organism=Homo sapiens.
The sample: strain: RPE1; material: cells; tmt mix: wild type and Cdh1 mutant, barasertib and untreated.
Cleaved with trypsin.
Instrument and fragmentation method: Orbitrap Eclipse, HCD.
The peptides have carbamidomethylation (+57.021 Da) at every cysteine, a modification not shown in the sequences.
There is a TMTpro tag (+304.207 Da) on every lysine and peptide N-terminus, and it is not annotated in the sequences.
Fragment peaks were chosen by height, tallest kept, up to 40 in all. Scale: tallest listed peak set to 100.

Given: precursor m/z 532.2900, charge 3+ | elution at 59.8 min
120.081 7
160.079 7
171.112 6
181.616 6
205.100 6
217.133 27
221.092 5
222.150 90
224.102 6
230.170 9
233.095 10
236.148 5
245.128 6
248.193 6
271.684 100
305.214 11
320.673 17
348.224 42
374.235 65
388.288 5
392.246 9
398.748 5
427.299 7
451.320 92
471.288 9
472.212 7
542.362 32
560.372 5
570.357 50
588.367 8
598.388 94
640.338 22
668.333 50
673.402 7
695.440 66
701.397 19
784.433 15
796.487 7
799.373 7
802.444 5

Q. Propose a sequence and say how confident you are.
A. S[Phospho]PVMTPFK 0.99

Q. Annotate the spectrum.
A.
598.39 → y2
451.32 → y1
695.44 → y3
668.33 → b3
570.36 → b3-H3PO4
348.22 → y3²⁺
217.13 → int PF-CO
640.34 → a3
701.40 → b4-H3PO4
305.21 → tag ion
233.10 → int MT
471.29 → b2-H3PO4
472.21 → b1
120.08 → immonium F
796.49 → y4
799.37 → b4
205.10 → int MT-CO
245.13 → int PF
802.44 → b5-H3PO4
398.75 → y4²⁺

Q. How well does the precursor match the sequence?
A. Error -0.3 ppm vs. calculated m/z 532.2902.